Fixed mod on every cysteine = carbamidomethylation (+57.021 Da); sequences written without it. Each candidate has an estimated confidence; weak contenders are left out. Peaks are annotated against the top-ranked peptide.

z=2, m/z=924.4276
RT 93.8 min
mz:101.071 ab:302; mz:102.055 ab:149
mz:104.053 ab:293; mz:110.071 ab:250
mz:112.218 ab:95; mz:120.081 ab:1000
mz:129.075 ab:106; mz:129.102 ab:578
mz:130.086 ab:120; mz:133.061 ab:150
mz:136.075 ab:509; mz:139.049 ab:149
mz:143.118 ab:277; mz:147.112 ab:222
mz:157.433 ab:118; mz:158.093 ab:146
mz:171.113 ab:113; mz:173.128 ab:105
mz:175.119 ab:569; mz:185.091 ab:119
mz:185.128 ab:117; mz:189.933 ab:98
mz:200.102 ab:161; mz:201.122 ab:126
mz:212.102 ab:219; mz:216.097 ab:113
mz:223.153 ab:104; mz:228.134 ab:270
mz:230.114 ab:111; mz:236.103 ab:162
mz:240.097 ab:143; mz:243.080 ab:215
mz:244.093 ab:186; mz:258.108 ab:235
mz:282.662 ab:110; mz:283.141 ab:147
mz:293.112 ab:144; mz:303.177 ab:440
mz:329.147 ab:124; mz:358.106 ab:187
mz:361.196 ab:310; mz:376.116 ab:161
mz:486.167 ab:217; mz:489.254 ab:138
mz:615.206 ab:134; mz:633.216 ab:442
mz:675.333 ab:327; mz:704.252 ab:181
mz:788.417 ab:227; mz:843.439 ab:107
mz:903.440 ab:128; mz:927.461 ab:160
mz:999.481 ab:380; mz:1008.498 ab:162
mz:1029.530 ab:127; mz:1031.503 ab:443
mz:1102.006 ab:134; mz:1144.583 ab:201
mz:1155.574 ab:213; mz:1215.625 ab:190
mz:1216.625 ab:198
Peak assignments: 175.119 [y1 +R], 361.196 [y2 +W], 489.254 [y3 +Q], 675.333 [y4 +W], 788.417 [y5 +L], 903.440 [y6 +D], 1031.503 [y7 +Q], 1144.583 [y8 +I], 1215.625 [y9 +A], 376.116 [b3 +[Formyl]-MTD], 633.216 [b5 +QE], 704.252 [b6 +A], 158.093 [y1-NH3], 243.080 [b2-H2O], 358.106 [b3-H2O], 486.167 [b4-H2O], 615.206 [b5-H2O], 329.147 [internal QEA], 101.071 [Imm-Q], 102.055 [Imm-E], 104.053 [Imm-M], 1216.625 [y9 13C]
Plausible peptides:
#1 [Formyl]-MTDQEAIQDLWQWR 85%
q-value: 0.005
Organism: Mus musculus
Stretches of unproven order: M1-D3, Q4-E5

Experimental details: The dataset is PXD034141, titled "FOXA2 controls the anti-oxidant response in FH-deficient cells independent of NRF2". The sample originates from Mus musculus. Experimental condition: strain: Fh1-/- clone 1 cell line; material: cells; genotype: Fh1 knockout; time: 48 hours culture; extract: RIME immunoprecipitation, on-bead tryptic digest. Proteins were subjected to digestion with trypsin. Spectra were acquired by HCD fragmentation; the instrument was Q Exactive HF.